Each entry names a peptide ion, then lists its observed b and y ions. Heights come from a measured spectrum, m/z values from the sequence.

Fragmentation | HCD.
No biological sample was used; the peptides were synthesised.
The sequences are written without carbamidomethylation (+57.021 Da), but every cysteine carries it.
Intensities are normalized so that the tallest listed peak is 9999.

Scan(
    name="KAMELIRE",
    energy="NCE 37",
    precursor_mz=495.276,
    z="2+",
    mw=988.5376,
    mass=[148.060,200.139,304.162,331.180,417.246,530.330,659.372,790.413,861.450],
    y=[200,500,600,200,600,2500,2700,6699,9999],
    ann=["y1","b2","y2","b3","y3","y4","y5","y6","y7"]
)

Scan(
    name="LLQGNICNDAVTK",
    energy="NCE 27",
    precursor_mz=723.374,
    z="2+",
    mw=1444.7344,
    mass=[147.113,227.175,248.160,347.229,355.234,412.255,418.266,460.729,517.750,526.298,533.293,610.290,639.382,647.336,666.832,799.413,807.367,920.451,1028.483,1034.494,1091.515,1099.520,1198.589,1219.574,1332.658],
    y=[900,2900,3100,900,1899,400,1200,300,200,700,600,7499,1000,1999,1999,100,8998,2900,200,2199,9999,200,300,3501,200],
    ann=["y1","b2","y2","y3","b3","b4","y4","y8^2","y9^2","b5","y5","y11^2","b6","y6","y12^2","b7","y7","y8","b9","y9","y10","b10","b11","y11","y12"]
)

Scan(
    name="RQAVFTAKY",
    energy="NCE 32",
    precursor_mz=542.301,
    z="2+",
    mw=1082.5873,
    mass=[182.081,285.167,310.176,352.198,356.204,381.213,451.764,455.272,482.261,602.341,629.329,703.389,774.426,902.521],
    y=[500,100,2800,300,400,400,200,1999,200,2500,100,4399,9999,800],
    ann=["y1","b2","y2","b6^2","b3","y3","b8^2","b4","y4","b5","y5","b6","b7","b8"]
)

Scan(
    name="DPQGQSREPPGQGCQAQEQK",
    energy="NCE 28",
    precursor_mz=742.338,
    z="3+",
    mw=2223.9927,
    mass=[147.113,213.087,275.171,341.146,398.167,404.214,449.704,474.714,498.231,526.226,532.273,538.743,603.310,613.258,615.780,639.297,664.307,667.808,728.828,731.368,769.359,806.878,847.371,850.394,891.399,898.401,911.400,914.424,942.935,948.420,975.922,1006.964,1133.500,1149.528,1230.553],
    y=[400,1400,400,1400,1400,200,1000,300,1700,2300,800,400,1300,900,1000,1200,7001,300,300,1100,300,1000,300,3401,1100,3401,300,1899,9999,3601,300,2300,700,300,1300],
    ann=["y1","b2","y2","b3","b4","y3","b8^2","y8^2","b9^2","b5","y4","y9^2","y5","b6","y11^2","b12^2","y12^2","b13^2","y13^2","y6","b7","y14^2","b16^2","y15^2","y7","b8","b17^2","y16^2","y17^2","y8","b18^2","y18^2","y10","b11","y11"]
)

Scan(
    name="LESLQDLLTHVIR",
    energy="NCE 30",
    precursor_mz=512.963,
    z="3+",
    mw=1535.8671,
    mass=[175.119,243.134,262.669,288.203,313.193,330.166,369.735,387.271,426.277,483.790,524.330,547.819,604.362,625.378,647.878,686.336,712.399,738.462,851.546,966.573,1094.632],
    y=[1100,5497,500,1200,600,1200,400,1300,900,1600,2900,3501,1899,5600,9999,300,3000,4299,1899,3798,1800],
    ann=["y1","b2","y4^2","y2","y5^2","b3","y6^2","y3","y7^2","y8^2","y4","y9^2","y10^2","y5","y11^2","b6","y12^2","y6","y7","y8","y9"]
)

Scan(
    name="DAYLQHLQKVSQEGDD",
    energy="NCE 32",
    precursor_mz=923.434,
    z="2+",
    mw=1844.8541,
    mass=[134.045,187.071,249.072,306.093,350.135,435.136,463.219,563.194,591.277,598.825,628.299,642.341,650.226,706.370,728.336,748.871,770.891,830.402,841.420,856.916,865.921,877.390,969.479,1005.448,1097.574,1118.532,1196.642,1255.591],
    y=[500,1300,1200,500,9999,1999,2600,900,900,700,1100,800,1800,600,4699,1000,900,800,3300,1400,1100,2099,3200,1000,1600,1500,900,1899],
    ann=["y1","b2","y2","y3","b3","y4","b4","y5","b5","b10^2","y11^2","b11^2","y6","b12^2","b6","y13^2","b13^2","y14^2","b7","b15^2","y15^2","y8","b8","y9","b9","y10","b10","y11"]
)

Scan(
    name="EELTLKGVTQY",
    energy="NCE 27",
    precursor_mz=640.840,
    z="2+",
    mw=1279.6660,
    mass=[182.081,259.092,310.140,372.177,411.187,473.224,510.256,695.372,808.456,870.493,909.504,971.541,1022.588],
    y=[9999,5331,1999,666,1999,666,2666,2666,3332,2666,4665,1999,3999],
    ann=["y1","b2","y2","b3","y3","b4","y4","y6","y7","b8","y8","b9","y9"]
)

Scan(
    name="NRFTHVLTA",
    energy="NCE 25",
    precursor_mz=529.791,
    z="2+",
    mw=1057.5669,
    mass=[191.103,304.187,328.667,378.201,403.255,434.743,485.267,519.267,540.314,656.326,755.395,868.479],
    y=[1600,1100,2500,8900,200,9999,5898,300,200,2400,2800,1300],
    ann=["y2","y3","b5^2","b6^2","y4","b7^2","b8^2","b4","y5","b5","b6","b7"]
)

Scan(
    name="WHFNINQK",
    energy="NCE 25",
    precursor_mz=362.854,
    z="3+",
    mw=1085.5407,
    mass=[147.113,195.111,251.653,275.171,293.132,324.146,389.214,450.738,471.214,502.298,585.257,616.341,698.341,763.410],
    y=[1300,400,800,1600,400,6498,9999,1300,3701,1600,7099,600,700,300],
    ann=["y1","y3^2","y4^2","y2","b4^2","b2","y3","y7^2","b3","y4","b4","y5","b5","y6"]
)